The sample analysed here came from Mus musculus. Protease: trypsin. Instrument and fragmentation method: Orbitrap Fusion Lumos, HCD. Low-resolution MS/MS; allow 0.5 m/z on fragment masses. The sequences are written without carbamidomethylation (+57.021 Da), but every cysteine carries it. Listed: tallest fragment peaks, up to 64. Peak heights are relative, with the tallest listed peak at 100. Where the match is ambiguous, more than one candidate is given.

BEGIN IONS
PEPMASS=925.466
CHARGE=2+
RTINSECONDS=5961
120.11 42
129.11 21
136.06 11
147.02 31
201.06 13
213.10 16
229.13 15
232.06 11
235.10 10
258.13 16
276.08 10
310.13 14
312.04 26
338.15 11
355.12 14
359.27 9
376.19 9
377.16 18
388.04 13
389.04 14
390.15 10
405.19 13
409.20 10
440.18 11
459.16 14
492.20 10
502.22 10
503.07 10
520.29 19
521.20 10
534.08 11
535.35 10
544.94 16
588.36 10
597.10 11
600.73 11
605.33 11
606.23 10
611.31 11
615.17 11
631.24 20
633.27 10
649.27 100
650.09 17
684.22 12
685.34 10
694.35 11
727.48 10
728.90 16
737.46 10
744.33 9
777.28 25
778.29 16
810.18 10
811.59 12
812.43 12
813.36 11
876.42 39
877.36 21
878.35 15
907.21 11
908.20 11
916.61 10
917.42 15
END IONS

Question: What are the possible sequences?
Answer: LDFSGIEPDVKPFEEK (confidence 0.99)

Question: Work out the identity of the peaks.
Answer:
| m/z | ion |
|---|---|
| 120.11 | imm F |
| 129.11 | y1-18 |
| 147.02 | y1 |
| 201.06 | a2 |
| 229.13 | b2 |
| 258.13 | y2-18 |
| 276.08 | y2 |
| 376.19 | b3 |
| 405.19 | y3 |
| 492.20 | a5 |
| 502.22 | b5-18 |
| 520.29 | b5 |
| 544.94 | y9^2+ |
| 605.33 | a6 |
| 615.17 | b6-18 |
| 631.24 | y5-18 |
| 633.27 | b6 |
| 649.27 | y5 |
| 650.09 | y5 isotope |
| 694.35 | y12^2+ |
| 744.33 | b7-18 |
| 777.28 | y6 |
| 778.29 | y6 isotope |
| 811.59 | y14^2+ |
| 876.42 | y7 |
| 877.36 | y7 isotope |
| 916.61 | prec-18^2+ |